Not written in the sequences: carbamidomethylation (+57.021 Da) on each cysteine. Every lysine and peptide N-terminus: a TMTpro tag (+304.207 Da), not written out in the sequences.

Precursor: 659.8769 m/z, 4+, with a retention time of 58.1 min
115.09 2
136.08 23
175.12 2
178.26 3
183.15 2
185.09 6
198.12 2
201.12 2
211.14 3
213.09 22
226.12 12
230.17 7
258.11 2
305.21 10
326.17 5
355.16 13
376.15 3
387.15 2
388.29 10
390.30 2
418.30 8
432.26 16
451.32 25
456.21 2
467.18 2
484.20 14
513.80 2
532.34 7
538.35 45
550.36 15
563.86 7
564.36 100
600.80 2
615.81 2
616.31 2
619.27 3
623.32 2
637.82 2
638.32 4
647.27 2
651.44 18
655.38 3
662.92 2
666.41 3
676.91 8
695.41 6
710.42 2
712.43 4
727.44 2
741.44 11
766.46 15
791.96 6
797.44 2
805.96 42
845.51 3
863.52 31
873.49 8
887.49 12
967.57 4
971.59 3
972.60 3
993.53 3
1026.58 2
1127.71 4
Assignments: 136.08 [immonium Y]; 185.09 [int PD-CO]; 198.12 [int PQ-CO]; 201.12 [int LS]; 213.09 [int PD]; 226.12 [int PQ]; 258.11 [int QE]; 305.21 [intact tag]; 326.17 [int PDL]; 355.16 [int PQE]; 376.15 [int YPD]; 387.15 [int QEE]; 390.30 [a1]; 418.30 [b1]; 432.26 [y5 2+]; 451.32 [y1]; 484.20 [int PQEE]; 513.80 [y6 2+]; 532.34 [b2]; 538.35 [y2]; 564.36 [b4 2+]; 647.27 [int PQEEY]; 651.44 [y3]; 676.91 [b6 2+]; 695.41 [b3]; 710.42 [int NYK]; 741.44 [b7 2+]; 766.46 [y4]; 797.44 [b8-NH3 2+]; 805.96 [b8 2+]; 845.51 [y5-H2O]; 863.52 [y5]; 887.49 [b9 2+]; 993.53 [b11 2+]; 1026.58 [y6]; 1127.71 [b4]
Assignment: LNYKPQEEYPDLSK
Conf.: 99%
Mods: only the fixed ones
Formula: C102[13C]21H193N21[15N]6O35
Share of listed intensity explained: 81%
Protein match: Creatine kinase M-type (Ckm, P07310)
Residues: 12-25
Organism: Mus musculus

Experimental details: The sample originates from Mus musculus. The sample: material: heart. The digesting enzyme was trypsin. The instrument was Orbitrap Fusion Lumos, and the fragmentation method was HCD.